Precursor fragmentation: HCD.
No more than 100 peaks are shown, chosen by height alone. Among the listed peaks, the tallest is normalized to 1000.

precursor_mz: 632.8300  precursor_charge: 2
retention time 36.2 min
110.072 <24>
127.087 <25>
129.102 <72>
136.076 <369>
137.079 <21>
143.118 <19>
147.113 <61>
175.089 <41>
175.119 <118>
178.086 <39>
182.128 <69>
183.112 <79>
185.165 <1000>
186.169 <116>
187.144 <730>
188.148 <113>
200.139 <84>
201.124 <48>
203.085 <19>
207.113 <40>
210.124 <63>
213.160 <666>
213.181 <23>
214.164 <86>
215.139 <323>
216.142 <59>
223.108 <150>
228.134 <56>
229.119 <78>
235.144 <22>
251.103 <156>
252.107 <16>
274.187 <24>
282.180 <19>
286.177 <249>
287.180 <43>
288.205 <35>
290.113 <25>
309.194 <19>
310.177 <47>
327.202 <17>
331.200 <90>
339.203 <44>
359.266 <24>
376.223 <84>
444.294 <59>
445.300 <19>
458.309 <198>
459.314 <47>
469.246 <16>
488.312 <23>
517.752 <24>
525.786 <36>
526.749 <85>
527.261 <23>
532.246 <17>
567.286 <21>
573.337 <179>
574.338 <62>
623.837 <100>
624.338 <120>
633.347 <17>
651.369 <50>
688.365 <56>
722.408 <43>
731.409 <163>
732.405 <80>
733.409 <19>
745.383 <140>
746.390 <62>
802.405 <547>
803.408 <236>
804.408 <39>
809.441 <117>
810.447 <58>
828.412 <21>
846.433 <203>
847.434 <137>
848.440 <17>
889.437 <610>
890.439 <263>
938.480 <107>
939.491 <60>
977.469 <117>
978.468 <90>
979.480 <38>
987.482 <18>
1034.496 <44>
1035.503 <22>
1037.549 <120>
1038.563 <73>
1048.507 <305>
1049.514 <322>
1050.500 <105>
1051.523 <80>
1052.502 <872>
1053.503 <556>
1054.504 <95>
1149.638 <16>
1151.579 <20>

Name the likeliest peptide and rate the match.
IVYSGGDDGLLR
Probability: 99%

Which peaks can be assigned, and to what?
136.076 imm Y | 137.079 imm Y isotope | 175.119 y1 | 185.165 a2 | 186.169 a2 isotope | 213.160 b2 | 214.164 b2 isotope | 223.108 int YS-CO | 251.103 int YS | 252.107 int YS isotope | 288.205 y2 | 376.223 b3 | 458.309 y4 | 459.314 y4 isotope | 517.752 y10-H2O 2+ | 526.749 y10 2+ | 567.286 y11-H2O 2+ | 573.337 y5 | 574.338 y5 isotope | 688.365 y6 | 745.383 y7 | 746.390 y7 isotope | 802.405 y8 | 803.408 y8 isotope | 804.408 y8 2nd isotope | 889.437 y9 | 890.439 y9 isotope | 977.469 b10 | 978.468 b10 isotope | 979.480 b10 2nd isotope | 1034.496 y10-H2O | 1035.503 y10-H2O isotope | 1052.502 y10 | 1053.503 y10 isotope | 1054.504 y10 2nd isotope | 1151.579 y11